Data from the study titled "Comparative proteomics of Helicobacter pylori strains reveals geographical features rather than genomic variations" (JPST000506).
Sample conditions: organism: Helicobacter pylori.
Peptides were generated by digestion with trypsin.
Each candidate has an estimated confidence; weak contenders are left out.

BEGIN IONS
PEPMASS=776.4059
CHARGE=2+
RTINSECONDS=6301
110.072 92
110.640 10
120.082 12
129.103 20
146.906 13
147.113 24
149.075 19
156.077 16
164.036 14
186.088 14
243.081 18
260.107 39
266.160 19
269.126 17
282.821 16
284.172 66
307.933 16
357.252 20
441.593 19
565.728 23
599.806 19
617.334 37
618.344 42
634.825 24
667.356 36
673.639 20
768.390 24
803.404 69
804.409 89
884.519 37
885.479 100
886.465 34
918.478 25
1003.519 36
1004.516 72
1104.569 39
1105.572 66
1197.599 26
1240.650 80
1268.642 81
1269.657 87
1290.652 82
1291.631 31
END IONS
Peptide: RSIFYFAPTNAHK
Estimated confidence: strong, 90%
Modified residues: none
Error: -1.4 ppm
Matched intensity: 34%
Bond coverage: 4 of 12
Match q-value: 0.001
Neutral mass: 1550.797 Da
Fragment matches:
Imm-H 110.072
Imm-F 120.082
y1-H2O 129.103
y1 147.113
y2-H2O 266.160
y2 284.172
b11++ 634.825
b5 667.356
b10 1197.599
a11 1240.650
b11 1268.642
y11-H2O 1290.652
Probable second peptide in the scan: MQNATSLADSLNQR, charge 2, m/z 774.87; its peaks: b2 260.107, y5 617.334, y7 803.404, y9 1003.519, y10 1104.569